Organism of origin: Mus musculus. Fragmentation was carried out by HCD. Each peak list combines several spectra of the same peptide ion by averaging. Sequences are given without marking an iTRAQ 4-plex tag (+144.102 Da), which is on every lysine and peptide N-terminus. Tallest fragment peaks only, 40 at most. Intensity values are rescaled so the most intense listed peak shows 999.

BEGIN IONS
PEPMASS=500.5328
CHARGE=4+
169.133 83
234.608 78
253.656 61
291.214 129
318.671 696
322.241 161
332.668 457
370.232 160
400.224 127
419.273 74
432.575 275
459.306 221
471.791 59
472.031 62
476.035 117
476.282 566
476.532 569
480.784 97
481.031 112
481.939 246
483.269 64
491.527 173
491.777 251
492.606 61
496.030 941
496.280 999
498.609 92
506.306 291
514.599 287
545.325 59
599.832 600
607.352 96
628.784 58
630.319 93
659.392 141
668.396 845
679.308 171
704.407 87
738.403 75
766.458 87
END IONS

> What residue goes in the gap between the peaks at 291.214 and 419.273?
That is a gap of 128.059, so it matches glutamine (Q) (residue mass 128.059).

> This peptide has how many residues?
15 amino acid residues.

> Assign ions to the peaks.
291.214 -> y1 +K, 419.273 -> y2 +Q, 506.306 -> y3 +S, 253.656 -> y3++, 607.352 -> y4 +T, 704.407 -> y5 +P, 668.396 -> y11++, 766.458 -> y13++ +PV, 234.608 -> b2++ +RS[Phospho], 332.668 -> b4++ +PV, 599.832 -> b9++, 400.224 -> b9+++, 432.575 -> b10+++ +P, 498.609 -> b12+++ +PT, 659.392 -> y11-H2O++, 370.232 -> b2-H3PO4, 738.403 -> b12-H2O++, 476.035 -> prec-H3PO4++++, 496.030 -> prec-H2O++++, 496.280 -> prec-NH3++++

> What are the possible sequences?
RS[Phospho]PVPARPLPPTSQK (secure)

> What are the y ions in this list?
y1, y2, y3, y4, y5, y11 and y13.